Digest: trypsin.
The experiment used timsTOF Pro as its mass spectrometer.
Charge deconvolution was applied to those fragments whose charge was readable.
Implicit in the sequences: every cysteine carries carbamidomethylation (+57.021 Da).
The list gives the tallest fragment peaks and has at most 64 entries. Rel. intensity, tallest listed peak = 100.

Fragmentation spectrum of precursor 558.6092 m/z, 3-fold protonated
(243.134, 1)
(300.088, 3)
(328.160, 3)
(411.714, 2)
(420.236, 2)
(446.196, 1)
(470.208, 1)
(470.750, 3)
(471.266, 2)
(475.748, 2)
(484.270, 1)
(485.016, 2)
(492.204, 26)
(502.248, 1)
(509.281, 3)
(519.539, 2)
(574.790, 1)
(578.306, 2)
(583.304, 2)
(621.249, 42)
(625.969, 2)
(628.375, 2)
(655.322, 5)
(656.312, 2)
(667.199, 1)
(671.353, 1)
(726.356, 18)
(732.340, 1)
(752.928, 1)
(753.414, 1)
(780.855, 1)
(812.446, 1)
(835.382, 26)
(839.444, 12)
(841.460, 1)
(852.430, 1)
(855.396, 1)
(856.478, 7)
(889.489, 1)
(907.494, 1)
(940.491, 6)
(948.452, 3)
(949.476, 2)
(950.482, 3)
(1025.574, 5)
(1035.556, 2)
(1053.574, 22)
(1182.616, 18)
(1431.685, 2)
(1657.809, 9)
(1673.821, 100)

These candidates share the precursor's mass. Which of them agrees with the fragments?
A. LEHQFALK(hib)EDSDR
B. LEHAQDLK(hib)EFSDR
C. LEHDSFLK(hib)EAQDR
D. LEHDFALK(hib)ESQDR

A, that is, LEHQFALK(hib)EDSDR. Matched b and y ions per candidate: 12 for A, 3 for B, 3 for C and 3 for D.

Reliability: good
Peak identities:
243.134 → b2
328.160 → b5++
411.714 → b7-NH3++
492.204 → y4
574.790 → y9-H2O++
583.304 → b9-NH3++
621.249 → y5
655.322 → b5
726.356 → b6
835.382 → y6
839.444 → b7
948.452 → y7
1025.574 → a8
1035.556 → b8-H2O
1053.574 → b8
1182.616 → b9
1431.685 → y11
1673.821 → prec